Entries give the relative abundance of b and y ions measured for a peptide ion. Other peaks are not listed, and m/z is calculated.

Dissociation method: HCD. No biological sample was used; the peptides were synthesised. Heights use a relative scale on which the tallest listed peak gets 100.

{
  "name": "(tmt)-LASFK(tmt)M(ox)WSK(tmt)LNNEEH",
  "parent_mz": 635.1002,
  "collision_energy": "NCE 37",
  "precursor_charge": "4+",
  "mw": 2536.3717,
  "mz_array": [156.077,285.119,343.254,414.162,414.291,501.323,503.328,528.205,576.846,595.023,600.315,632.718,642.248,648.392,670.732,708.746,751.760,794.775],
  "intensity_array": [100,10,8,2,5,4,13,2,4,5,1,2,2,2,3,4,6,6],
  "annotation": ["y1","y2","b1","y3","b2","b3","b5^2+","y4","b6^2+","b9^3+","y8^2+","b10^3+","y5","b4","b11^3+","b12^3+","b13^3+","b14^3+"]
}

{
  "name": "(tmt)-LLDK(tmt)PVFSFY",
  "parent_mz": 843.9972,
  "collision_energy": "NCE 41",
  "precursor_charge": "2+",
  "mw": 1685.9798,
  "mz_array": [182.081,329.150,343.254,456.338,513.342,562.876,571.365,636.410,679.926,753.460,759.371,928.623,1025.676,1116.629,1124.744,1231.656,1344.740],
  "intensity_array": [4,6,37,19,14,35,100,20,12,4,3,6,2,11,2,2,2],
  "annotation": ["y1","y2","b1","b2","b5^2+","b6^2+","b3","b7^2+","b8^2+","b9^2+","y6","b4","b5","y7","b6","y8","y9"]
}

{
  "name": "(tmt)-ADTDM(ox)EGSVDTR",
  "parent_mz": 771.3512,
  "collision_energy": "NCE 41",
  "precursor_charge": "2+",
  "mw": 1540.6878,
  "mz_array": [175.119,276.167,301.207,391.194,416.234,490.262,517.282,577.294,632.309,634.315,763.358,779.344,908.387,1052.440],
  "intensity_array": [26,100,12,3,33,3,6,2,41,17,7,2,1,1],
  "annotation": ["y1","y2","b1","y3","b2","y4","b3","y5","b4","y6","y7","b5","b6","b8"]
}

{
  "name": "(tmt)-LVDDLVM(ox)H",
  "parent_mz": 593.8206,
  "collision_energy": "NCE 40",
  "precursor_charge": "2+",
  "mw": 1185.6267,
  "mz_array": [156.077,303.112,343.254,402.181,442.323,557.350,672.377,785.461,884.529],
  "intensity_array": [72,10,18,1,10,17,100,41,13],
  "annotation": ["y1","y2","b1","y3","b2","b3","b4","b5","b6"]
}

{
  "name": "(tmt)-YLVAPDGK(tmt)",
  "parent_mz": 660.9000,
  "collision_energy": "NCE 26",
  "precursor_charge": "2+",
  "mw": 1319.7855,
  "mz_array": [376.276,393.234,433.297,506.318,548.324,605.386,645.377,676.423,716.414,815.482,888.503,928.567],
  "intensity_array": [7,44,100,55,5,72,89,73,67,44,57,35],
  "annotation": ["y1","b1","y2","b2","y3","b3","y4","b4","y5","y6","b6","y7"]
}

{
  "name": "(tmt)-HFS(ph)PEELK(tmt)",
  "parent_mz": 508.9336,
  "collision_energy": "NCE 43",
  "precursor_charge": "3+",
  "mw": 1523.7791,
  "mz_array": [184.118,257.652,341.152,367.229,376.276,489.360,514.298,618.402,747.445,844.498],
  "intensity_array": [8,2,2,100,92,50,11,27,10,1],
  "annotation": ["b1^2+","b2^2+","b3^2+","b1","y1","y2","b2","y3","y4","y5"]
}

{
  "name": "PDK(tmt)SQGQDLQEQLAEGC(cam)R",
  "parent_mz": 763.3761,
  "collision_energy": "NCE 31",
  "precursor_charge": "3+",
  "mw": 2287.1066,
  "mz_array": [175.119,392.171,485.761,521.214,543.275,570.345,592.251,599.817,657.377,663.846,705.335,728.367,785.435,792.397,816.376,833.393,842.457,962.436,970.516,1038.521,1085.542,1090.495,1198.627,1203.579,1318.606,1503.686],
  "intensity_array": [17,28,20,22,100,13,61,35,11,22,59,24,35,41,20,67,15,96,13,11,22,76,15,22,24,20],
  "annotation": ["y1","y3","b7^2+","y4","b8^2+","b3","y5","b9^2+","b4","b10^2+","y6","b11^2+","b5","b12^2+","y14^2+","y7","b6","y8","b7","y16^2+","b8","y9","b9","y10","y11","y13"]
}

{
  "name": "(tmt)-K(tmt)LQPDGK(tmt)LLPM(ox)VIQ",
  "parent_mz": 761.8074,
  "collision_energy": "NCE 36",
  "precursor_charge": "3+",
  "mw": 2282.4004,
  "mz_array": [147.076,260.160,294.218,350.760,359.229,414.789,463.315,520.829,549.340,587.428,603.317,700.512,727.969,784.511,828.571,841.053,889.579,963.097,1012.631,1040.651,1069.173,1243.765],
  "intensity_array": [67,34,7,18,1,82,2,100,2,12,10,7,19,41,14,61,6,16,7,16,1,2],
  "annotation": ["y1","y2","b1^2+","b2^2+","y3","b3^2+","b4^2+","b5^2+","b6^2+","b1","y5","b2","b7^2+","b8^2+","b3","b9^2+","b10^2+","b11^2+","b12^2+","b5","b13^2+","y9"]
}

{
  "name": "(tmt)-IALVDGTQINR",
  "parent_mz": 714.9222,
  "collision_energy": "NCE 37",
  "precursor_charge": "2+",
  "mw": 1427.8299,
  "mz_array": [175.119,289.162,343.254,402.246,414.291,527.375,530.305,626.444,631.352,688.374,741.471,798.492,803.401,899.540,902.469,1015.553,1027.599,1086.590,1140.683],
  "intensity_array": [32,7,47,5,46,40,3,20,2,100,32,9,10,9,11,10,8,26,1],
  "annotation": ["y1","y2","b1","y3","b2","b3","y4","b4","y5","y6","b5","b6","y7","b7","y8","y9","b8","y10","b9"]
}

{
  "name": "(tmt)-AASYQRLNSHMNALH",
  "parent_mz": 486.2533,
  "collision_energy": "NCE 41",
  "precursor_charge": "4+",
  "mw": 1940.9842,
  "mz_array": [156.077,269.161,301.207,340.198,372.244,453.244,453.753,459.276,510.295,534.938,558.617,567.317,585.281,610.833,622.340,679.362,750.398,801.904],
  "intensity_array": [100,8,7,2,11,5,11,16,5,8,2,19,3,32,5,20,2,3],
  "annotation": ["y1","y2","b1","y3","b2","b10^3+","b6^2+","b3","b7^2+","b12^3+","b13^3+","b8^2+","y5","b9^2+","b4","b10^2+","b5","b12^2+"]
}

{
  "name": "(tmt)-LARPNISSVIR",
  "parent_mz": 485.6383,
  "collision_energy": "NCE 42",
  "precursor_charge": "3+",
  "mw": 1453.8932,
  "mz_array": [175.119,281.171,285.700,288.203,343.254,387.271,391.248,414.291,443.261,447.790,474.303,491.306,534.822,556.830,561.336,584.356,674.420,788.462,885.515,981.604,1068.636],
  "intensity_array": [100,2,10,11,34,10,10,28,4,3,23,18,50,6,51,13,15,8,28,3,6],
  "annotation": ["y1","y5^2+","b3^2+","y2","b1","y3","b5^2+","b2","y8^2+","b6^2+","y4","b7^2+","b8^2+","y10^2+","y5","b9^2+","y6","y7","y8","b7","b8"]
}